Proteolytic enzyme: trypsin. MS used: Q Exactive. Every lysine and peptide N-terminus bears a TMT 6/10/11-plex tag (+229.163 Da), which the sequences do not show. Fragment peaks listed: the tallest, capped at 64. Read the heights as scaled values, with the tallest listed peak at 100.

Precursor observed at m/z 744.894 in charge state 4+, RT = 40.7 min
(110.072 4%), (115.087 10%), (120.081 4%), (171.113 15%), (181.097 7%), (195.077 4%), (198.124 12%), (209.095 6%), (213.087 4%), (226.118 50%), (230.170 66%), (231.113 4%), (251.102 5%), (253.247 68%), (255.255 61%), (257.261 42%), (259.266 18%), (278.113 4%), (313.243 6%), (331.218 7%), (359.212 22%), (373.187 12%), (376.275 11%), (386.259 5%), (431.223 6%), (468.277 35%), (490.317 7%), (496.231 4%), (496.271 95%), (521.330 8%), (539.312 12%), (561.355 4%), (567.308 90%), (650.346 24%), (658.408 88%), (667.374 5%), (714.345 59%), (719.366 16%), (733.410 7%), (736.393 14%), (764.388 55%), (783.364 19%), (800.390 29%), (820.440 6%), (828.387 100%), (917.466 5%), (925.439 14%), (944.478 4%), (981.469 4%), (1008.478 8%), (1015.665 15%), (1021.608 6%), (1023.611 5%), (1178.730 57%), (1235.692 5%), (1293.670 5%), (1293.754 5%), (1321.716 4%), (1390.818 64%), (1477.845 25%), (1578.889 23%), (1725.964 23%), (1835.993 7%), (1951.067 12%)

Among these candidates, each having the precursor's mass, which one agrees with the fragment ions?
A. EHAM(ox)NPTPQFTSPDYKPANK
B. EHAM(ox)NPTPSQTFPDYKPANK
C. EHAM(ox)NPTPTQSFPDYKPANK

The answer is A. Matched b and y ions by option: 18 for A, 15 for B and 15 for C.

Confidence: secure
Fragment annotation: 110.072 is imm(H), 120.081 is imm(F), 198.124 is PQ-CO internal, 213.087 is PD internal, 226.118 is PQ internal, 230.170 is whole tag, 331.218 is a1, 359.212 is b1, 373.187 is PQF internal, 376.275 is y1, 468.277 is a2, 490.317 is y2, 496.271 is b2, 521.330 is YK internal, 539.312 is a3, 561.355 is y3, 567.308 is b3, 650.346 is b4-CH4SO, 658.408 is y4, 714.345 is b4, 733.410 is PDYK internal, 764.388 is b5-CH4SO, 800.390 is a5, 828.387 is b5, 925.439 is b6, 1008.478 is b7-H2O, 1015.665 is y5, 1178.730 is y6, 1293.754 is y7, 1390.818 is y8, 1477.845 is y9, 1578.889 is y10, 1725.964 is y11, 1835.993 is y12-H2O, 1951.067 is y13